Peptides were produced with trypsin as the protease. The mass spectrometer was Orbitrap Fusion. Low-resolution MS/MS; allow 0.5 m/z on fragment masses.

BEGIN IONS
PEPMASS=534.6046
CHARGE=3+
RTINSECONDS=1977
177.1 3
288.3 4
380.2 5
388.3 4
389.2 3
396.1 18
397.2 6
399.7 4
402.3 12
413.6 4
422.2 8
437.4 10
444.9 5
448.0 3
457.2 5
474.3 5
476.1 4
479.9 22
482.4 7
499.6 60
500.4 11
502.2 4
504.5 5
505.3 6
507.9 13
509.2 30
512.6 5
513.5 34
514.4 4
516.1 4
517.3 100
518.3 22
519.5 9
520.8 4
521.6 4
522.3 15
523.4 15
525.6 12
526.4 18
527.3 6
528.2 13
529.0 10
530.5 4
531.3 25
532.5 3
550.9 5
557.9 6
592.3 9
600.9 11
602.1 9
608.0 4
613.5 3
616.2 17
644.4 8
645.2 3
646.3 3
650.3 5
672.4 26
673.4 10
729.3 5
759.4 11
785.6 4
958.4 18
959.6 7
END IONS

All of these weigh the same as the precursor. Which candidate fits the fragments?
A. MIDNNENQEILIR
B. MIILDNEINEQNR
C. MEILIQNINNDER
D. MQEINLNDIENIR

Select D (MQEINLNDIENIR). Matched b and y ions: 5 for A, 1 for B, 3 for C and 13 for D.

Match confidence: high
Interpreted peaks: 531.3 [y4], 479.9 [b8²⁺], 958.4 [b8], 616.2 [b5], 402.3 [y3], 759.4 [y6], 600.9 [b10²⁺], 437.4 [y7²⁺], 422.2 [b7²⁺], 644.4 [y5], 959.6 [b8+i], 729.3 [b6], 550.9 [y9²⁺], 474.3 [a4], 380.2 [y6²⁺], 502.2 [b4], 288.3 [y2]